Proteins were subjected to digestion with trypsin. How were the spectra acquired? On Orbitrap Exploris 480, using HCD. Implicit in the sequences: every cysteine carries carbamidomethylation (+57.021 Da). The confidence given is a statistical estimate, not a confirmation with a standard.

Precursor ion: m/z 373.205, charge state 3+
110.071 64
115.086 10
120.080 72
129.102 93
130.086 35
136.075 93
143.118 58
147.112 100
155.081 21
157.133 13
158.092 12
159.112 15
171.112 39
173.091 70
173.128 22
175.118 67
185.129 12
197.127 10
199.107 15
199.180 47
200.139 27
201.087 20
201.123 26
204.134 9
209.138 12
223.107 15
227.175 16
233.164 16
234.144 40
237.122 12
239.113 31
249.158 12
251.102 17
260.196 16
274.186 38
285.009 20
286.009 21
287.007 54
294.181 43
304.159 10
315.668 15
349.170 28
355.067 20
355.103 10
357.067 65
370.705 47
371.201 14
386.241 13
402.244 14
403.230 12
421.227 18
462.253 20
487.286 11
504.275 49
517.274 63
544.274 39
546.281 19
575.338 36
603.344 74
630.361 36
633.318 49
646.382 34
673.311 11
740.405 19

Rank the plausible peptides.
LYTHVTEVR (confidence 99%)

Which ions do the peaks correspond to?
mz,ion
136.075,immonium Y
603.344,y5
175.118,y1
110.071,immonium H
504.275,y4
370.705,y6^2
274.186,y2
740.405,y6
421.227,y7^2
158.092,y1-NH3
249.158,a2
403.230,y3

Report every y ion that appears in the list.
y1, y2, y3, y4, y5, y6 and y7.